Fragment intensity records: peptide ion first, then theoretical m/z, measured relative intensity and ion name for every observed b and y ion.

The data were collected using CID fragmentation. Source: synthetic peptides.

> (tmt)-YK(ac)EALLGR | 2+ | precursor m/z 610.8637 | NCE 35
1. 175.119/50 = y1
2. 229.658/20 = y4(2+)
3. 232.140/40 = y2
4. 345.224/60 = y3
5. 382.213/140 = b4(2+)
6. 393.234/200 = b1
7. 438.755/30 = b5(2+)
8. 458.309/80 = y4
9. 529.346/1000 = y5
10. 563.339/320 = b2
11. 658.388/250 = y6
12. 692.382/880 = b3
13. 763.419/720 = b4
14. 828.494/550 = y7
15. 876.503/1000 = b5
16. 989.587/520 = b6
17. 1046.608/320 = b7

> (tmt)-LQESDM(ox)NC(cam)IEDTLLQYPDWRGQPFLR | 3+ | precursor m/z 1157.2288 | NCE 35
1. 530.296/1000 = y8(2+)
2. 600.355/91 = b3
3. 717.404/182 = y6
4. 802.414/364 = b5
5. 945.505/909 = y15(2+)
6. 1003.018/91 = y16(2+)
7. 1059.585/182 = y8
8. 1067.539/273 = y17(2+)
9. 1124.081/91 = y18(2+)
10. 1261.118/91 = y20(2+)
11. 1334.636/364 = y21(2+)
12. 1336.607/91 = b9
13. 1435.665/182 = y23(2+)
14. 1469.681/91 = b22(2+)
15. 1518.207/91 = b23(2+)
16. 1580.677/273 = b11
17. 1648.284/182 = b25(2+)

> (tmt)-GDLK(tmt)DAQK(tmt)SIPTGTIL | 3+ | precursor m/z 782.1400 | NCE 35
1. 402.219/132 = b2
2. 403.255/13 = y4
3. 436.784/26 = b4(2+)
4. 494.297/448 = b5(2+)
5. 515.303/53 = b3
6. 529.816/39 = b6(2+)
7. 593.845/53 = b7(2+)
8. 601.356/237 = y6
9. 643.898/13 = y10(2+)
10. 714.440/53 = y7
11. 772.474/53 = b8(2+)
12. 801.472/26 = y8
13. 815.990/237 = b9(2+)
14. 872.561/1000 = b4
15. 915.559/26 = y13(2+)
16. 972.101/184 = y14(2+)
17. 987.588/53 = b5
18. 1000.093/66 = b13(2+)
19. 1029.614/53 = y15(2+)
20. 1050.617/197 = b14(2+)
21. 1058.625/39 = b6
22. 1107.159/26 = b15(2+)
23. 1158.729/26 = y9
24. 1357.825/92 = y11

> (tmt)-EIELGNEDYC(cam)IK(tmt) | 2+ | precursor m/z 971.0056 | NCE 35
1. 359.213/250 = b1
2. 376.276/230 = y1
3. 472.297/200 = b2
4. 489.360/110 = y2
5. 601.339/610 = b3
6. 714.424/330 = b4
7. 771.445/10 = b5
8. 812.454/1000 = y4
9. 885.488/130 = b6
10. 927.481/210 = y5
11. 1014.531/160 = b7
12. 1056.523/110 = y6
13. 1129.557/820 = b8
14. 1170.566/130 = y7
15. 1227.588/510 = y8
16. 1292.621/120 = b9
17. 1340.672/360 = y9
18. 1452.651/160 = b10
19. 1469.714/190 = y10
20. 1565.735/170 = b11
21. 1582.798/190 = y11